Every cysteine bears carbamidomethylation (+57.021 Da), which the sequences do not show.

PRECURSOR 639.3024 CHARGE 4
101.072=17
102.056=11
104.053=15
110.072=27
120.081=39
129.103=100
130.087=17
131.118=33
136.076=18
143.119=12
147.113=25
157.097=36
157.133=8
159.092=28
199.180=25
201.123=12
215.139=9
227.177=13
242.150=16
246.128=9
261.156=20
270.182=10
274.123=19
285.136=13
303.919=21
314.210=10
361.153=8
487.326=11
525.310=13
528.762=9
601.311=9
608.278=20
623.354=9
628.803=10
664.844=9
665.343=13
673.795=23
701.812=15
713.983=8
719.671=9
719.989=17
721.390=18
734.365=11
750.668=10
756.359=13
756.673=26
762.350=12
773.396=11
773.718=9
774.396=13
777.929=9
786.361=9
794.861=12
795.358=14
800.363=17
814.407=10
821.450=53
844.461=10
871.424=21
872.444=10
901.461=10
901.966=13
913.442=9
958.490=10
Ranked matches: {"[Carbamyl]-LIQFHFHWGSSDGQGSEHTVNK": 0.35, "something else": 0.65}
Observed mass: 2553.180 Da
Fragment ions:
immonium Q	101.072
immonium E	102.056
immonium H	110.072
immonium F	120.081
a1	129.103
y1-NH3	130.087
y1	147.113
b1	157.097
immonium W	159.092
y2	261.156
b2	270.182
y10++	528.762
HFHW internal	608.278
b5-NH3	665.343
y14++	701.812
y20+++	762.350
y15++	794.861
y15++ 13C	795.358
y7	814.407
y8	871.424

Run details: The sample was sourced from Mus musculus. Experimental condition: genotype: wild type; health: healthy. Digestion of the proteins employed trypsin. Mass spectrometer: Q Exactive HF-X. Fragmentation method: HCD.